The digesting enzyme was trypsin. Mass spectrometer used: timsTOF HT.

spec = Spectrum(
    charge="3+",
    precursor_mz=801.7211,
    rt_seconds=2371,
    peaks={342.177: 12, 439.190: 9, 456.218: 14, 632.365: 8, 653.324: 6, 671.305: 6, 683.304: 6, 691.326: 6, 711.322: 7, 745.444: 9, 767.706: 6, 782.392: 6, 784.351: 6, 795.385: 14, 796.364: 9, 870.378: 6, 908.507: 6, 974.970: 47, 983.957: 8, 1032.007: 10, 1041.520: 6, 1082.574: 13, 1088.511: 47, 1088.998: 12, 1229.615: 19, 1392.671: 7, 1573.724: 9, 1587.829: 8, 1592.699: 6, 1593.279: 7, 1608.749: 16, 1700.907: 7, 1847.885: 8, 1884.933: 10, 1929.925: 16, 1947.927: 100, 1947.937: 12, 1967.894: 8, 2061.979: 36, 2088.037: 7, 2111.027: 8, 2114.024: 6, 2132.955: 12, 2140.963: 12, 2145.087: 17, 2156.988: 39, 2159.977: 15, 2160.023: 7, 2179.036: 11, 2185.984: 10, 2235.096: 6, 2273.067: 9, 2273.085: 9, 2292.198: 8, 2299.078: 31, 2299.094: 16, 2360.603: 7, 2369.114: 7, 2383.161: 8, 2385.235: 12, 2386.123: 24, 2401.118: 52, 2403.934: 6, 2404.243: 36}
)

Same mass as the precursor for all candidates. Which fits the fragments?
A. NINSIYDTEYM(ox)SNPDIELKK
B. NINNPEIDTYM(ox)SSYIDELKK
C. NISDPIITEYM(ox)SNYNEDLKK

(B)
b and y ions matched in the spectrum: 4 for A, 13 for B and 2 for C.

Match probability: 99%
Assignments:
1947.927,y16
1088.511,y18 2+
2061.979,y17
1229.615,y10
1608.749,y13
1929.925,y16-H2O
795.385,b7
456.218,b4
1082.574,y9
342.177,b3
439.190,b4-NH3
745.444,y6
796.364,y13-NH3 2+
632.365,y5
1392.671,y11
908.507,y7